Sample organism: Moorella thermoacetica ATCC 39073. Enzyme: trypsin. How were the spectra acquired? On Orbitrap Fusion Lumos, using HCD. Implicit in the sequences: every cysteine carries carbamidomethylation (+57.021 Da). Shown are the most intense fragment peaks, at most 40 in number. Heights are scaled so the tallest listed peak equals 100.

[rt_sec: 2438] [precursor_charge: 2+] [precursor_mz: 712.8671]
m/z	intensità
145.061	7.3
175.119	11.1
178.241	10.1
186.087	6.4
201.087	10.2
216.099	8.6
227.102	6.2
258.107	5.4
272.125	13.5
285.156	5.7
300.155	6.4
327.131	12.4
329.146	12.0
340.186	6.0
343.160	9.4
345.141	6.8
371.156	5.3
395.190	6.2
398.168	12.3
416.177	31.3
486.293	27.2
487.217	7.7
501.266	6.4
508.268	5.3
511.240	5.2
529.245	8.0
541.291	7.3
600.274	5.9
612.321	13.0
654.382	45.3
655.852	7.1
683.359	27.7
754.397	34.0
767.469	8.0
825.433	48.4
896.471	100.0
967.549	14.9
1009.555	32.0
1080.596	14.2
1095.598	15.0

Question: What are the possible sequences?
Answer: SGAEAIAAAAAATGHR (confidence 99%)

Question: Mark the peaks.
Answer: y10+ at 896.471; y9+ at 825.433; y8+ at 754.397; y11+ at 1009.555; b5+ at 416.177; y7+ at 683.359; y12+ at 1080.596; internal-AEA at 272.125; y6+ at 612.321; b4-H2O+ at 327.131; b5-H2O+ at 398.168; internal-GAEA at 329.146; y1+ at 175.119; internal-AE at 201.087; b3+ at 216.099; b2+ at 145.061; b4+ at 345.141; internal-AAAA at 285.156; internal-GAE at 258.107
Probable second peptide in the scan: GSGQGAAEIPAPEIK (2+, m/z 712.87): y4+ at 486.293; y6+ at 654.382; y7+ at 767.469; y9+ at 967.549; y11+ at 1095.598